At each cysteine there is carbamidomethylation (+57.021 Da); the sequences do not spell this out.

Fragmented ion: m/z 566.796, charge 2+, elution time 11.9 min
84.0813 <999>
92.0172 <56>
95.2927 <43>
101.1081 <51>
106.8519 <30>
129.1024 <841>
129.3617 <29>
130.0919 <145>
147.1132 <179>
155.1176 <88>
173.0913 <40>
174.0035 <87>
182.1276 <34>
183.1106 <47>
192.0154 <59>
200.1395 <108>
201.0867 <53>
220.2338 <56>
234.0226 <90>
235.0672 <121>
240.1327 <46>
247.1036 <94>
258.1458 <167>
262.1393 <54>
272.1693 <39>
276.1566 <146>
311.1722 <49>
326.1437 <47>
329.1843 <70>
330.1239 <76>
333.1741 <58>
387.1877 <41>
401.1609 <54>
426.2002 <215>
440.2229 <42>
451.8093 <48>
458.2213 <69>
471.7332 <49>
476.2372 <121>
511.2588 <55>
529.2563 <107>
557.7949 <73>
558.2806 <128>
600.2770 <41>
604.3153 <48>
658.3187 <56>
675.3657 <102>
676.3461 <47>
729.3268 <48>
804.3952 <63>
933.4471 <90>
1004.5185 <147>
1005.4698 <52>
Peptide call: KAEEAKAEEK
P(correct): 0.99
Elemental formula: C47H81N13O19
Intensity explained: 62%
Bonds covered: 7 of 9
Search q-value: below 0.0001
Organism: Streptococcus pneumoniae
Precursor neutral mass: 1131.577 Da
Order not fixed by the main ion series: K1-A2, A7-E8
Fragment assignments: 147.1132 is y1, 276.1566 is y2, 476.2372 is y4, 675.3657 is y6, 804.3952 is y7, 933.4471 is y8, 200.1395 is b2, 329.1843 is b3, 458.2213 is b4, 529.2563 is b5, 129.1024 is y1-18, 258.1458 is y2-18, 387.1877 is y3-18, 182.1276 is b2-18, 183.1106 is b2-17, 311.1722 is b3-18, 511.2588 is b5-18, 101.1081 is a1, 557.7949 is parent-18(2+), 558.2806 is parent-17(2+), 84.0813 is imm K-17

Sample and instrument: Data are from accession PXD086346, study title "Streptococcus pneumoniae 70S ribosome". Organism of origin: Streptococcus pneumoniae TIGR4. Sample conditions: strain: TIGR4; material: purified 70S ribosome; genotype: wild type; extract: in-gel trypsin digest, three gel slices. Enzyme: trypsin. For these measurements the instrument was Q Exactive HF.